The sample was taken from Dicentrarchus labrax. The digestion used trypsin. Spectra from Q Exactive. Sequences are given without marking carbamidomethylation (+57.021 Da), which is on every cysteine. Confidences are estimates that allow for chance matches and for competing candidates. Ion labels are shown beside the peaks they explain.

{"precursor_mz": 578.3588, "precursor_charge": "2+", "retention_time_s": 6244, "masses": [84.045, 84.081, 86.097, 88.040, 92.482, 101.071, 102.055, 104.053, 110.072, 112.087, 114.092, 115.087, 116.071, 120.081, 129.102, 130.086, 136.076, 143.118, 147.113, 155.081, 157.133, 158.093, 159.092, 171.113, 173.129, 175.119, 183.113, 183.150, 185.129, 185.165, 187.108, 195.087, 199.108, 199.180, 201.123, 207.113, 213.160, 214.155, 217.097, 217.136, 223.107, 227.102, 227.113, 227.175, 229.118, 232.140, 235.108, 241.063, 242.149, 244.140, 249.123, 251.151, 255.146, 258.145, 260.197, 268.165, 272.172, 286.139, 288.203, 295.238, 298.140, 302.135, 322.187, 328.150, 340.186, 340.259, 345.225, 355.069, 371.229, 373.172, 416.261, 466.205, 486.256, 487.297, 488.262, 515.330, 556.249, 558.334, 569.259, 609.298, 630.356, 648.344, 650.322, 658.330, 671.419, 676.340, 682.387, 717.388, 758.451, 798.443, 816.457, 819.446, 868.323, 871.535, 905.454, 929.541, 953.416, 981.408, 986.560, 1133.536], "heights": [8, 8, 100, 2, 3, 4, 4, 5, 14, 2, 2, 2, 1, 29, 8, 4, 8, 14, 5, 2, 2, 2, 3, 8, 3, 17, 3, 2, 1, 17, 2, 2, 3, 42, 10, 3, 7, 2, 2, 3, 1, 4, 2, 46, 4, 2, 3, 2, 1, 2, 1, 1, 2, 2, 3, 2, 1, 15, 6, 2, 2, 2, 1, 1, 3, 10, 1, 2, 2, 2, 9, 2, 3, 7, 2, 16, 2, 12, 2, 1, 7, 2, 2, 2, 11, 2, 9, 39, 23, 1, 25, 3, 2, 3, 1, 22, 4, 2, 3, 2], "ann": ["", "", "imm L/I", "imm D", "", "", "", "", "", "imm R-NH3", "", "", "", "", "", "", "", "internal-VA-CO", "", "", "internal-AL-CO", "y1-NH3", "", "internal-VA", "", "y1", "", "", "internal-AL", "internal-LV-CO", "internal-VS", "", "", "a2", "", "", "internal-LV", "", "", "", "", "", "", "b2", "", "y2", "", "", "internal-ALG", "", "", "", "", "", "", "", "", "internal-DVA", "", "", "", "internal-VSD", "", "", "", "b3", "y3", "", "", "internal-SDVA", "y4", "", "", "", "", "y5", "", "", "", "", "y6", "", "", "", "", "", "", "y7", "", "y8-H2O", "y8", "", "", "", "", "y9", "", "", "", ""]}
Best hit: LLLVSDVALGR
Posterior probability: 0.99
Molecular formula: C52H94N14O15
Monoisotopic mass: 1154.7023 Da
Explained intensity: 59%
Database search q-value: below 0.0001
Precursor neutral mass: 1154.703 Da